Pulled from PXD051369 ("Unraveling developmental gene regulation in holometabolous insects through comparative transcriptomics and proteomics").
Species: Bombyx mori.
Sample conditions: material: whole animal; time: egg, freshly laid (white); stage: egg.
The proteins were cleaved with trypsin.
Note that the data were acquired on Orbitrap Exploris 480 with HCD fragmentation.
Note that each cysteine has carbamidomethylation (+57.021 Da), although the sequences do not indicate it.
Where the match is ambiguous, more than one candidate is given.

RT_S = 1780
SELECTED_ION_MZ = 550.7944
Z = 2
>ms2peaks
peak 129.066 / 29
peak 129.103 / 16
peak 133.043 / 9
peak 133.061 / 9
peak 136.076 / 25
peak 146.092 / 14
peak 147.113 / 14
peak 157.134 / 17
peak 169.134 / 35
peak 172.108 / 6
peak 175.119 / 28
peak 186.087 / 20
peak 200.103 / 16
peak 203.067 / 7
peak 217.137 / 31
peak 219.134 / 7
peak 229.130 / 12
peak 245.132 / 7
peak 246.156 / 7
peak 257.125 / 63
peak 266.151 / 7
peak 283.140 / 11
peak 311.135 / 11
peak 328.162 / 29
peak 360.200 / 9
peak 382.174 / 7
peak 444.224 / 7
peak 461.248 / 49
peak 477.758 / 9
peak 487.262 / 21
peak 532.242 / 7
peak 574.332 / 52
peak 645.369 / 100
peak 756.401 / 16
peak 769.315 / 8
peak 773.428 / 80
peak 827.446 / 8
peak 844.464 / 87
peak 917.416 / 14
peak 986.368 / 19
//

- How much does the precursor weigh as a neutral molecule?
  1099.574 Da, found by subtracting 1.00728 from the m/z and multiplying the difference by 2.

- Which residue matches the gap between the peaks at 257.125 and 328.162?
  The match is alanine (A): gap 71.037, residue mass 71.037.

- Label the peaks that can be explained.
  m/z 129.066: b_2
m/z 172.108: QA-CO internal
m/z 175.119: y_1
m/z 186.087: GQ internal
m/z 200.103: QA internal
m/z 229.130: a_3
m/z 246.156: y_2
m/z 257.125: b_3
m/z 311.135: b_4-NH3
m/z 328.162: b_4
m/z 360.200: y_3
m/z 444.224: y_4-NH3
m/z 461.248: y_4
m/z 477.758: y_9-H2O(2+)
m/z 574.332: y_5
m/z 645.369: y_6
m/z 756.401: y_7-NH3
m/z 773.428: y_7
m/z 827.446: y_8-NH3
m/z 844.464: y_8

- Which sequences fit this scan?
  AGQAQAITNAR
Reliability: secure
Next best: none found

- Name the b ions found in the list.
  b2, b3 and b4.

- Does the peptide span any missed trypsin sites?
  No, none.

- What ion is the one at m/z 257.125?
  m/z 257.125 = b_3; the first 3 residues (AGQ), charge 1+.

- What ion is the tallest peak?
  That peak, m/z 645.369, is y_6: the last 6 residues (AITNAR), charge 1+.